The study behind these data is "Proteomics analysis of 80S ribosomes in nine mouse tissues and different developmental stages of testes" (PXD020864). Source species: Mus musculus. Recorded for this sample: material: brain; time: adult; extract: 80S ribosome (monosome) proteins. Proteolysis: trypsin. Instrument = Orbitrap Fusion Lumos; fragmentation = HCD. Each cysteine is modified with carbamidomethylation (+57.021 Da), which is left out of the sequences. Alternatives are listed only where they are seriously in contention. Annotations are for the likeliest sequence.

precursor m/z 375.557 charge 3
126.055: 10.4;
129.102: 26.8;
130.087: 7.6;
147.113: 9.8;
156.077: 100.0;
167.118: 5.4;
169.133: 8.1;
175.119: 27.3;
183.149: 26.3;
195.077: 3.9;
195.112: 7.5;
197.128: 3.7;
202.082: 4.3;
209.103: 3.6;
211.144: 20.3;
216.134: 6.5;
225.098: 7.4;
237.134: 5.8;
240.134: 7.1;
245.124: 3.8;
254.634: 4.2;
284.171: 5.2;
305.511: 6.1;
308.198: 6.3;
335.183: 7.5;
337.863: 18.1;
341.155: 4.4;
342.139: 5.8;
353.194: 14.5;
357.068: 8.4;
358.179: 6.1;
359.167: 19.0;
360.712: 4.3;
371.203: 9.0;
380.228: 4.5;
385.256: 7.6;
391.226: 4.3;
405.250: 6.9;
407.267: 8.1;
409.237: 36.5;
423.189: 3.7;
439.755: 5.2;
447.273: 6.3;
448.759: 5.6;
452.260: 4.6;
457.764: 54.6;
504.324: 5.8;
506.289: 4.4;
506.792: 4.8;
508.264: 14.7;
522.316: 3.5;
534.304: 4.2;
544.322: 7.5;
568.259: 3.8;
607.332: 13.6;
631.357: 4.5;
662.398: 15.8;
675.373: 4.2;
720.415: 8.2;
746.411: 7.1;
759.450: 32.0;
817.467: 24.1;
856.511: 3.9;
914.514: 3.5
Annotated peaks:
156.08 y(1)
167.12 int PP-CO
183.15 a(2)
195.11 int PP
211.14 b(2)
216.13 int SK
225.10 int HS
237.13 int VH
254.63 y(4)++
284.17 y(2)
305.51 y(8)+++
308.20 b(3)
337.86 y(9)+++
353.19 y(3)-H2O
360.71 y(6)++
371.20 y(3)
405.25 b(4)
407.27 int PPLV
409.24 y(7)++
447.27 int PLVH
448.76 y(8)-H2O++
452.26 int VHSK
457.76 y(8)++
506.29 y(9)++
506.79 y(9)++ M+1
508.26 y(4)
534.30 int PLVHS
544.32 int PPLVH
607.33 y(5)
631.36 int PPLVHS
662.40 int PLVHSK
720.42 y(6)
817.47 y(7)
914.51 y(8)
Assignment: IPPPLVHSKH
Reliability: 99%
PTMs: none
Share of listed intensity explained: 65%
Bonds covered: 9 of 9
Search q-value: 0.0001
Species: Mus musculus
Observed mass: 1123.649 Da